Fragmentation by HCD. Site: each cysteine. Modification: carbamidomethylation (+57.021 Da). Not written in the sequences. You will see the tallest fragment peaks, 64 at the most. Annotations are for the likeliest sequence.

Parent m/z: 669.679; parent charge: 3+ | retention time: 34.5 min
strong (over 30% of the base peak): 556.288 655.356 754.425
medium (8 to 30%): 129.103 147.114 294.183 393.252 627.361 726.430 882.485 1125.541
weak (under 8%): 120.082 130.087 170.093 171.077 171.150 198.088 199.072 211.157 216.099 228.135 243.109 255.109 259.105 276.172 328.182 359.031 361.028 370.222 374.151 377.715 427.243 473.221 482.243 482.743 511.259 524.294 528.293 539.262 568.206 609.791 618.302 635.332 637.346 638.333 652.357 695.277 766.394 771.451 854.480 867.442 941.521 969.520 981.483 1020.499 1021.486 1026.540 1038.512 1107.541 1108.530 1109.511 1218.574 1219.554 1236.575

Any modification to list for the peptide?
Nope.

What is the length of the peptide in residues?
Residues: 18.

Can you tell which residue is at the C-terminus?
K, that is, lysine.

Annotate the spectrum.
147.114 y1 | 294.183 y2 | 393.252 y3 | 524.294 y4 | 652.357 y5 | 766.394 y6 | 867.442 y7 | 981.483 y8 | 1038.512 y9 | 1125.541 y10 | 370.222 b3 | 427.243 b4 | 556.288 b5 | 655.356 b6 | 328.182 b6 2+ | 754.425 b7 | 377.715 b7 2+ | 882.485 b8 | 969.520 b9 | 1026.540 b10 | 129.103 y1-H2O | 130.087 y1-NH3 | 276.172 y2-H2O | 635.332 y5-NH3 | 482.243 y8-H2O 2+ | 1020.499 y9-H2O | 1021.486 y9-NH3 | 1107.541 y10-H2O | 1236.575 y11-NH3 | 618.302 y11-H2O 2+ | 539.262 b5-NH3 | 637.346 b6-H2O | 638.333 b6-NH3 | 528.293 a5 | 627.361 a6 | 726.430 a7 | 941.521 a9 | 198.088 internal-QS-H2O | 216.099 internal-QS | 228.135 internal-VQ | 243.109 internal-NQ | 259.105 internal-SGN | 374.151 internal-NQM | 473.221 internal-NQMV | 120.082 imm. F | 482.743 y8-H2O 2+ 13C

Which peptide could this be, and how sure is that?
RVNGEVVQSGNTNQMVFK
Reliability: confident, 99%

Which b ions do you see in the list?
b3, b4, b5, b6, b7, b8, b9 and b10.